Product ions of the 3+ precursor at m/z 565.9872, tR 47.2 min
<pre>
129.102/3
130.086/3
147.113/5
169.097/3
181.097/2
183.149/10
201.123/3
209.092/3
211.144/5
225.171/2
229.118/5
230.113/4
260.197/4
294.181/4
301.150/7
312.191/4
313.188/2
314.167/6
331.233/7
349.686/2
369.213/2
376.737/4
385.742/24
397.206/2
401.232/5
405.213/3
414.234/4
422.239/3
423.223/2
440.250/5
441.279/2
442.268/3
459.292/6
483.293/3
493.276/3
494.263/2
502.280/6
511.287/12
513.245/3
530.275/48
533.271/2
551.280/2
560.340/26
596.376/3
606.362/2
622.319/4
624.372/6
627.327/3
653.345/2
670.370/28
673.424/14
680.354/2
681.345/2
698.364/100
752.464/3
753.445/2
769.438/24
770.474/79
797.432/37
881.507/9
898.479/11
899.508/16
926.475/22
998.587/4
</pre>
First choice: RLMEPAVEPLTQALK
Match confidence: very strong, 99%
Modifications: none
Bond coverage: 12 of 14
From protein: Malonyl-CoA-acyl carrier protein transacylase, mitochondrial (MCAT, Q8IVS2)
Location: 272-286
Taxon: Homo sapiens
Measured neutral mass: 1694.940 Da
Stretches of unproven order: R1-M3
What each peak is:
<pre>
129.102/3 y(1)-18
130.086/3 y(1)-17
147.113/5 y(1)
169.097/3 int PA
181.097/2 ?
183.149/10 int PL-28
201.123/3 int VE-28
209.092/3 ?
211.144/5 int PL
225.171/2 ?
229.118/5 int VE
230.113/4 int TQ
260.197/4 y(2)
294.181/4 int PLT-18
301.150/7 int TQA
312.191/4 int PLT
313.188/2 int QAL
314.167/6 b(5)^2
331.233/7 y(3)
349.686/2 b(6)^2
369.213/2 ?
376.737/4 y(7)-18^2
385.742/24 y(7)^2
397.206/2 int EPAV
401.232/5 b(3)
405.213/3 ?
414.234/4 int LTQA
422.239/3 ?
423.223/2 ?
440.250/5 int PLTQ
441.279/2 y(4)-18
442.268/3 y(4)-17
459.292/6 y(4)
483.293/3 ?
493.276/3 ?
494.263/2 int PAVEP
502.280/6 a(4)
511.287/12 int PLTQA
513.245/3 b(4)-17
530.275/48 b(4)
533.271/2 ?
551.280/2 ?
560.340/26 y(5)
596.376/3 ?
606.362/2 ?
622.319/4 ?
624.372/6 int PLTQAL
627.327/3 b(5)
653.345/2 ?
670.370/28 a(6)
673.424/14 y(6)
680.354/2 b(6)-18
681.345/2 b(6)-17
698.364/100 b(6)
752.464/3 y(7)-18
753.445/2 y(7)-17
769.438/24 a(7)
770.474/79 y(7)
797.432/37 b(7)
881.507/9 y(8)-18
898.479/11 a(8)
899.508/16 ?
926.475/22 b(8)
998.587/4 y(9)
</pre>

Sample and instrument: The sample material stems from Homo sapiens. Precursor fragmentation: HCD.